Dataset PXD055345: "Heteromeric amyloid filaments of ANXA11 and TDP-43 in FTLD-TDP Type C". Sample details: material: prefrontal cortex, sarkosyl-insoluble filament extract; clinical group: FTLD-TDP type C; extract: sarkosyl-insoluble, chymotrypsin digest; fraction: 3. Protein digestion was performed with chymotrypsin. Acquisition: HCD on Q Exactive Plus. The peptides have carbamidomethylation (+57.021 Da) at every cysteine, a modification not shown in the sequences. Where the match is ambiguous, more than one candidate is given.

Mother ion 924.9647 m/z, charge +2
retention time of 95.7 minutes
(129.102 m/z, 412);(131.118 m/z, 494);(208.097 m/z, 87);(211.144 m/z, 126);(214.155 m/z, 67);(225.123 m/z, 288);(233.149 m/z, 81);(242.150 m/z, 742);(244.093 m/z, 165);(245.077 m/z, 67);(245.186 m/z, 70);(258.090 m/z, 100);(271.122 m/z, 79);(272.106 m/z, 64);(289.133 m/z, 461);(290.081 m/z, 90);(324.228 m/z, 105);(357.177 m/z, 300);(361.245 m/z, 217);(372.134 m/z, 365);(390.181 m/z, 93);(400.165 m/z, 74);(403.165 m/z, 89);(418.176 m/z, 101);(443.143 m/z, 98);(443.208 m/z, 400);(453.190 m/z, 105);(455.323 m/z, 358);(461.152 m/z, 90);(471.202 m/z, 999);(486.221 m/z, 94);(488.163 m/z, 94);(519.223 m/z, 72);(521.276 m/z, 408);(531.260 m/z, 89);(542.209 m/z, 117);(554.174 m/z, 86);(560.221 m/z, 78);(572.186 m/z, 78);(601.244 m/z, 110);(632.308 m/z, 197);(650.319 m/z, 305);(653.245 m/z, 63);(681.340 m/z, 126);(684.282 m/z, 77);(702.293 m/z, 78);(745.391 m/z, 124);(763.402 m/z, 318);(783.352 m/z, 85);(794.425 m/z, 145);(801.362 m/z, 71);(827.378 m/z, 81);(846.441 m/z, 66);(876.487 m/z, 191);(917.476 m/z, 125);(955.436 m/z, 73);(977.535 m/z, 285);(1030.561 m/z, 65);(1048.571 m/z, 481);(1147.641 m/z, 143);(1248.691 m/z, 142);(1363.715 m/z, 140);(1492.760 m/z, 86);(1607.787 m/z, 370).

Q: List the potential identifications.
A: LQDEDTVATLLECKTL, probability 99%

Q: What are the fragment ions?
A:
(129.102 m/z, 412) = unknown;(131.118 m/z, 494) = unknown;(208.097 m/z, 87) = unknown;(211.144 m/z, 126) = unknown;(214.155 m/z, 67) = a2;(225.123 m/z, 288) = b2-17;(233.149 m/z, 81) = y2;(242.150 m/z, 742) = b2;(244.093 m/z, 165) = int. QD;(245.077 m/z, 67) = int. DE;(245.186 m/z, 70) = unknown;(258.090 m/z, 100) = unknown;(271.122 m/z, 79) = unknown;(272.106 m/z, 64) = unknown;(289.133 m/z, 461) = int. CK;(290.081 m/z, 90) = int. EC;(324.228 m/z, 105) = unknown;(357.177 m/z, 300) = b3;(361.245 m/z, 217) = y3;(372.134 m/z, 365) = unknown;(390.181 m/z, 93) = int. CKT;(400.165 m/z, 74) = int. ECK-18;(403.165 m/z, 89) = int. LEC;(418.176 m/z, 101) = int. ECK;(443.143 m/z, 98) = unknown;(443.208 m/z, 400) = unknown;(453.190 m/z, 105) = unknown;(455.323 m/z, 358) = unknown;(461.152 m/z, 90) = int. DEDT;(471.202 m/z, 999) = unknown;(486.221 m/z, 94) = b4;(488.163 m/z, 94) = int. QDED;(519.223 m/z, 72) = int. ECKT;(521.276 m/z, 408) = y4;(531.260 m/z, 89) = int. LECK;(542.209 m/z, 117) = unknown;(554.174 m/z, 86) = unknown;(560.221 m/z, 78) = unknown;(572.186 m/z, 78) = unknown;(601.244 m/z, 110) = b5;(632.308 m/z, 197) = y5-18;(650.319 m/z, 305) = y5;(653.245 m/z, 63) = unknown;(681.340 m/z, 126) = unknown;(684.282 m/z, 77) = b6-18;(702.293 m/z, 78) = b6;(745.391 m/z, 124) = y6-18;(763.402 m/z, 318) = y6;(783.352 m/z, 85) = b7-18;(794.425 m/z, 145) = unknown;(801.362 m/z, 71) = b7;(827.378 m/z, 81) = unknown;(846.441 m/z, 66) = unknown;(876.487 m/z, 191) = y7;(917.476 m/z, 125) = unknown;(955.436 m/z, 73) = b9-18;(977.535 m/z, 285) = y8;(1030.561 m/z, 65) = y9-18;(1048.571 m/z, 481) = y9;(1147.641 m/z, 143) = y10;(1248.691 m/z, 142) = y11;(1363.715 m/z, 140) = y12;(1492.760 m/z, 86) = y13;(1607.787 m/z, 370) = y14.

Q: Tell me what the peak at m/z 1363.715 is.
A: The peak at m/z 1363.715 comes from y12, that is, the last 12 residues (DTVATLLECKTL), charge 1+.